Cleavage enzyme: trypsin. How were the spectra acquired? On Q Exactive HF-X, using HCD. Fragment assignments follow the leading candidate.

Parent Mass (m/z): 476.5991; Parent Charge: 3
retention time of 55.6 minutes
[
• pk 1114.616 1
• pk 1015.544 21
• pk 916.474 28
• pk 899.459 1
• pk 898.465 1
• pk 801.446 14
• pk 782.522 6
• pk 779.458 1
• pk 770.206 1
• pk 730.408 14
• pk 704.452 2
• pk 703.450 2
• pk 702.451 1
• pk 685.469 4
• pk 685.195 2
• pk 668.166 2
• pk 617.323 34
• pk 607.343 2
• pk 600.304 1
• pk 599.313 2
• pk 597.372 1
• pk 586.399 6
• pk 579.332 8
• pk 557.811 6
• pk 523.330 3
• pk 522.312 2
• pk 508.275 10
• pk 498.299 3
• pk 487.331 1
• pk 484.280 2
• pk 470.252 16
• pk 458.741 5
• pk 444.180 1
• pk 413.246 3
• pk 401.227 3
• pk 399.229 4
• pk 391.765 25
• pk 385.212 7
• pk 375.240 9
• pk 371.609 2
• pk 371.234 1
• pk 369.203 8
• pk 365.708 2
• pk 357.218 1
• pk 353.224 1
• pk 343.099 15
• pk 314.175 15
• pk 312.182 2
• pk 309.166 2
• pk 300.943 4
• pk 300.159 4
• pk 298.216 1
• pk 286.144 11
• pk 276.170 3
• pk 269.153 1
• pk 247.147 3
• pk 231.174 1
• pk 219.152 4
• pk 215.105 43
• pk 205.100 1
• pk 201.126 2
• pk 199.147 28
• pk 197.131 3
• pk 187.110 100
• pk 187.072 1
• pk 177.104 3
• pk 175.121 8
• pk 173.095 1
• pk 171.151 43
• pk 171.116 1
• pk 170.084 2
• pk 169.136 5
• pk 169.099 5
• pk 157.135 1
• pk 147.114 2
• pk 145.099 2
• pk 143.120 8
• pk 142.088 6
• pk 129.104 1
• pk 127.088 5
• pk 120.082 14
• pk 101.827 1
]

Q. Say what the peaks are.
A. a2 187.110; int(VV-CO) 171.151; b2 215.105; y5 617.323; int(VV) 199.147; y8 916.474; y9 1015.544; y4 470.252; b3 314.175; y7 801.446; y6 730.408; imm F 120.082; int(VDA) 286.144; y9(2+) 508.275; y1 175.121; y3 369.203; int(VVDA) 385.212; y10(2+) 557.811; y8(2+) 458.741; int(VDAL) 399.229; y5-H2O(2+) 300.159; b4 413.246; y7(2+) 401.227; y11(2+) 607.343; y5(2+) 309.166; y6(2+) 365.708; y5-H2O 599.313; y2 312.182; int(DA) 187.072; int(VVV) 298.216; y10 1114.616; y8-H2O 898.465

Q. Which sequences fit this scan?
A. DVVVVDALFTGHR
Chance of being right: 0.99
Alternatives: none close

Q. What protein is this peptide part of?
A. UDP-glucose 4-epimerase (galE, A0AB35G1G7, Leuconostoc gelidum), residues 26 to 38; it is shared, with other genes numbering 2.

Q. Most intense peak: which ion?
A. Identity of m/z 187.110: a2 - the first 2 residues (DV), charge 1+, minus CO.